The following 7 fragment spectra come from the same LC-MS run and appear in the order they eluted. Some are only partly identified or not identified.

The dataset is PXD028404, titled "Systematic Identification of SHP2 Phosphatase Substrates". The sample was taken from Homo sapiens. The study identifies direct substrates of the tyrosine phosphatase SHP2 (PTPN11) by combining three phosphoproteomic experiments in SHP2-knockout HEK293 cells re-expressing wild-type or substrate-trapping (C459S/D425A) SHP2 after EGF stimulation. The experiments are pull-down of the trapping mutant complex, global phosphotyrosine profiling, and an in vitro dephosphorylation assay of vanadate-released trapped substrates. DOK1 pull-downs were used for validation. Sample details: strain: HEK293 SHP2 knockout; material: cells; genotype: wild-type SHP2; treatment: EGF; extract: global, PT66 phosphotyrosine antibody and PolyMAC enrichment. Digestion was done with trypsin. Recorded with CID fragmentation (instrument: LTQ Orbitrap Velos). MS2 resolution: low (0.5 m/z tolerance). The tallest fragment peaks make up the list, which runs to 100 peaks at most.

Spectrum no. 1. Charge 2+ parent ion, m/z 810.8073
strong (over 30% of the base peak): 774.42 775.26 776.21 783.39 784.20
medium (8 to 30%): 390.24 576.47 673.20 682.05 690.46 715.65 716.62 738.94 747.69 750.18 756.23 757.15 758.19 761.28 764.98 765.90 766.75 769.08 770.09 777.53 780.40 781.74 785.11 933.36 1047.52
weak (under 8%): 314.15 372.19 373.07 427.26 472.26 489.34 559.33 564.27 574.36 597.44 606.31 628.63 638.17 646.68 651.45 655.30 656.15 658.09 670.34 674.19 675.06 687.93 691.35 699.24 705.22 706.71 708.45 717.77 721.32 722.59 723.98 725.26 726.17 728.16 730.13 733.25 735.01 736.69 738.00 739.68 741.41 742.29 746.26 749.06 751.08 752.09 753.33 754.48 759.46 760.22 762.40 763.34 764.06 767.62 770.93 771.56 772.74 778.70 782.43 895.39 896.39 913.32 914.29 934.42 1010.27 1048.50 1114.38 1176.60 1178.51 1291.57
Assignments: 390.24 y3, 489.34 y4, 576.47 y5, 690.46 y6, 933.36 y7, 1047.52 y8, 1176.60 y9, 1291.57 y10, 682.05 y11(2+), 574.36 b5, 559.33 y5-17, 427.26 b4-18, 670.34 b6-18, 913.32 b7-18, 1114.38 b9-18, 934.42 y7 isotope, 1048.50 y8 isotope
Suggested sequence: EEADENY(+79.97)NSVNTR
Confidence: fairly confident, 90%
Precursor mass error: -6.2 ppm
Protein match: Syntaxin-4 (STX4, Q12846)
Location: 109-121
Measured neutral mass: 1619.600 Da

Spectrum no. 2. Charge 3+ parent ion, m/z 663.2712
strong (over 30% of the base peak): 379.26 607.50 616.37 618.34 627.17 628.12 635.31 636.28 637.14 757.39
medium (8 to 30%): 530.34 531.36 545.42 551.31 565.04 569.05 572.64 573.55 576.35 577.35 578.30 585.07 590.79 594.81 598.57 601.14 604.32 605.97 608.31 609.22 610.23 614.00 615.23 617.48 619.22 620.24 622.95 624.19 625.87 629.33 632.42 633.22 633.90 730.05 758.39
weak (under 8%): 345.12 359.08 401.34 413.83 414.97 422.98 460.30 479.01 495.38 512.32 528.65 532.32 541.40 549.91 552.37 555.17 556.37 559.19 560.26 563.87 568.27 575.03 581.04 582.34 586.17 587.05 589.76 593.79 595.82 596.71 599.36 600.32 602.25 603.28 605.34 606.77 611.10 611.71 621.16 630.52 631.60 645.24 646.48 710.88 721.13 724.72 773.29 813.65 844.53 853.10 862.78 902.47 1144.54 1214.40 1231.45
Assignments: 359.08 y3, 460.30 y4, 531.36 y5, 757.39 y7, 379.26 y7(2+), 844.53 y8, 730.05 y12(2+), 345.12 b4, 530.34 b6, 773.29 b7, 1144.54 b10, 572.64 b10(2+), 1231.45 b11, 616.37 b11(2+), 607.50 b11-18(2+), 532.32 y5 isotope, 758.39 y7 isotope
Suggested sequence: AASDGQY(+79.97)ENQSPEATSPR
Confidence: fairly confident, 90%
Precursor mass error: -1.9 ppm
Protein match: Tensin-1 (TNS1, Q9HBL0)
Location: 1022-1039
Measured neutral mass: 1986.792 Da

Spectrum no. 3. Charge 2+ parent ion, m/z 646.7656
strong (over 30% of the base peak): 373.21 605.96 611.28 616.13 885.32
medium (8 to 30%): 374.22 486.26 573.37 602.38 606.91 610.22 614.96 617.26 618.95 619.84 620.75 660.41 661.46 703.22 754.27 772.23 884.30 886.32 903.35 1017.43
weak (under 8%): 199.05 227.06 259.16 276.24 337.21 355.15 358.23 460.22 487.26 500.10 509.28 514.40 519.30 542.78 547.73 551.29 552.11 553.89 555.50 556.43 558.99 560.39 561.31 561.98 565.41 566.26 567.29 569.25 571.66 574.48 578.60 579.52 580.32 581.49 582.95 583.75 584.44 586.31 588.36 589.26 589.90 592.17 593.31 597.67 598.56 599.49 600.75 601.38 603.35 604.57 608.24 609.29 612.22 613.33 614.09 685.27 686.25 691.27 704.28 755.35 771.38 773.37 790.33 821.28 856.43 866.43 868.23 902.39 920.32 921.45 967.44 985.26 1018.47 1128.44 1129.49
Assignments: 373.21 y3, 486.26 y4, 573.37 y5, 660.41 y6, 903.35 y7, 1017.43 y8, 920.32 b7, 355.15 y3-18, 616.13 b4-17, 703.22 b5-17, 902.39 b7-18, 1128.44 b9-18, 374.22 y3 isotope, 617.26 b4-17 isotope, 661.46 y6 isotope, 704.28 b5-17 isotope, 1018.47 y8 isotope
Suggested sequence: QM(+15.99)NY(+79.97)SSLPEK
Confidence: confident, 99%
Precursor mass error: +0.8 ppm
Protein match: Ras-related protein Rap-2c (RAP2C, Q9Y3L5)
Location: 163-172
Measured neutral mass: 1291.517 Da

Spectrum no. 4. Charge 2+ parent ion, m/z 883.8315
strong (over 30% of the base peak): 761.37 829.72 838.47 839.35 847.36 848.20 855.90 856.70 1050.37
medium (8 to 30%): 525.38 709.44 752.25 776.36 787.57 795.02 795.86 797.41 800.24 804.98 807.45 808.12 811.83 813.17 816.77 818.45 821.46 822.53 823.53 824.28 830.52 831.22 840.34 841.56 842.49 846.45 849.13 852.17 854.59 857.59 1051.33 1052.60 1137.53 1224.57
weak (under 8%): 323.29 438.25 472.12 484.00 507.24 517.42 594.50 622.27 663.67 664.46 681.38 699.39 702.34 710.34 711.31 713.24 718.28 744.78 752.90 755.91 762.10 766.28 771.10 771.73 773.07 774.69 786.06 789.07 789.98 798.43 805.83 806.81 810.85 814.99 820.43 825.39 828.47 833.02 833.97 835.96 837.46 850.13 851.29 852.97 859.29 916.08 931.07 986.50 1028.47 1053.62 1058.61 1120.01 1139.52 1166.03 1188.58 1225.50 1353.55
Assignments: 622.27 y4, 709.44 y5, 824.28 y6, 1050.37 y8, 1137.53 y9, 1224.57 y10, 1353.55 y11, 761.37 y13(2+), 804.98 y14(2+), 848.20 y15(2+), 1058.61 b11, 839.35 y15-18(2+), 699.39 b8-18, 825.39 y6 isotope, 1051.33 y8 isotope, 1225.50 y10 isotope
Suggested sequence: ASSPAESSPEDSGY(+79.97)M(+15.99)R
Confidence: fairly confident, 90%
Runners-up: ASSPAESSPEDS(+79.97)GYM(+15.99)R [doubtful, 10%]
Precursor mass error: -1.0 ppm
Protein match: Insulin receptor substrate 2 (IRS2, Q9Y4H2)
Location: 729-744
Measured neutral mass: 1765.648 Da

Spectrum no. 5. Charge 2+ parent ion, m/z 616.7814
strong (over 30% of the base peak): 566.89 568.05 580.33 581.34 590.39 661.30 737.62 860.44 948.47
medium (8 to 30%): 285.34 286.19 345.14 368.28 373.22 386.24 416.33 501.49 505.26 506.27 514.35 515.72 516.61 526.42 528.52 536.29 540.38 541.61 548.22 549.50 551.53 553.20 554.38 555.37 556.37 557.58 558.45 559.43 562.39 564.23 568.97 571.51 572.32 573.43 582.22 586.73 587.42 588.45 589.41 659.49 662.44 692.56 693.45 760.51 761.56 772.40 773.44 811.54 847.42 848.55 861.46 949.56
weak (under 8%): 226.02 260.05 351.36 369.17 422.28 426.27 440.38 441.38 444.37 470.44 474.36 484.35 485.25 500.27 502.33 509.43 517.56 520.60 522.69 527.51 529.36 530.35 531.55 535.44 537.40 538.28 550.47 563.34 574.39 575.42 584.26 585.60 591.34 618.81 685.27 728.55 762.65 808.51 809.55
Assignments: 505.26 y3, 661.30 y5, 860.44 y7, 515.72 y9(2+), 551.53 y10(2+), 260.05 b3, 373.22 b4, 444.37 b5, 572.32 b6, 728.55 b8, 426.27 b5-18, 554.38 b6-18, 345.14 a4, 568.05 parent-98(2+), 662.44 y5 isotope, 861.46 y7 isotope
Suggested sequence: MAGIAQGVYS(+79.97)R
Confidence: fairly confident, 85%
Runners-up: MAGIAQGVY(+79.97)SR [doubtful, 15%]
Precursor mass error: +5.0 ppm
Protein match: Acyl-CoA dehydrogenase family member 11 (ACAD11, Q709F0)
Location: 316-326
Measured neutral mass: 1231.548 Da

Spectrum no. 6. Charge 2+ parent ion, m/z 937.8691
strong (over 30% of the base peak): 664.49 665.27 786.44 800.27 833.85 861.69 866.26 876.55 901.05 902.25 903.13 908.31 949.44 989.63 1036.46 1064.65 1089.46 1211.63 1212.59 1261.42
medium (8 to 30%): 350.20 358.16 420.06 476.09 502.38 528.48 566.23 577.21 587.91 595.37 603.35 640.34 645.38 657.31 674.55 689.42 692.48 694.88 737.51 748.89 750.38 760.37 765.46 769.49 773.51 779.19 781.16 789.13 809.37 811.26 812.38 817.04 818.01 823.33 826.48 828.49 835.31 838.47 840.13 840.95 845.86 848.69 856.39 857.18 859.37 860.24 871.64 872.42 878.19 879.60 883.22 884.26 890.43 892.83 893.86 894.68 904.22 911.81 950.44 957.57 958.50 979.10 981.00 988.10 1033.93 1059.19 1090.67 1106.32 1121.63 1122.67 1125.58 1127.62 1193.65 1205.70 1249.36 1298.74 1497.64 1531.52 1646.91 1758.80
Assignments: 476.09 y3, 577.21 y4, 664.49 y5, 811.26 y6, 1089.46 y8, 786.44 b7, 949.44 b8, 1064.65 b9, 1211.63 b10, 1298.74 b11, 1193.65 b10-18, 950.44 b8 isotope, 1212.59 b10 isotope
Suggested sequence: IIEEDDAYDFSTDY(+79.97)V
Confidence: tentative, 60%
Runners-up: IIEEDDAYDFST(+79.97)DYV [doubtful, 25%]
Protein match: Guanine nucleotide-binding protein-like 3 (GNL3, Q9BVP2)
Location: 535-549
Measured neutral mass: 1873.724 Da

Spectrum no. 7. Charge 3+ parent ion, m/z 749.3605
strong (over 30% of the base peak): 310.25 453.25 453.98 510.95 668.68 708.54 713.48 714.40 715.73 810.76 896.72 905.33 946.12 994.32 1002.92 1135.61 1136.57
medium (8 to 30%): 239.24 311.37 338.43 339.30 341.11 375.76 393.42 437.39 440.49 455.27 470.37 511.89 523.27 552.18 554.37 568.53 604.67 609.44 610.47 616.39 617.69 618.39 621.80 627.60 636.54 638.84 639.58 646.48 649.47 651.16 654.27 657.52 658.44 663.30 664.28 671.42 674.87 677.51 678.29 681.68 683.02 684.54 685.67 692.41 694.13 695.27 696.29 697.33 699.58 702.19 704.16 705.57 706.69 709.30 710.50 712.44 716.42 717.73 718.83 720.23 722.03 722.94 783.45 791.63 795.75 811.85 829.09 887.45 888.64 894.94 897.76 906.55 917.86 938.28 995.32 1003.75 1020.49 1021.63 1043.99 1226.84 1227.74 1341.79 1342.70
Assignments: 393.42 y3, 905.33 y7, 453.25 y7(2+), 1020.49 y8, 510.95 y8(2+), 1135.61 y9, 617.69 y10(2+), 668.68 y11(2+), 810.76 y14(2+), 896.72 y16(2+), 946.12 y17(2+), 1002.92 y18(2+), 455.27 b4, 783.45 b8, 1341.79 b13, 671.42 b13(2+), 887.45 y7-18 or y16-18(2+), 1136.57 y9 isotope, 1342.70 b13 isotope
Suggested sequence: EILVGDVGQTVDDPY(+79.97)ATFVK
Confidence: confident, 98%
Precursor mass error: +1.8 ppm
Protein match: Cofilin-1 (CFL1, P23528)
Location: 54-73
Measured neutral mass: 2245.060 Da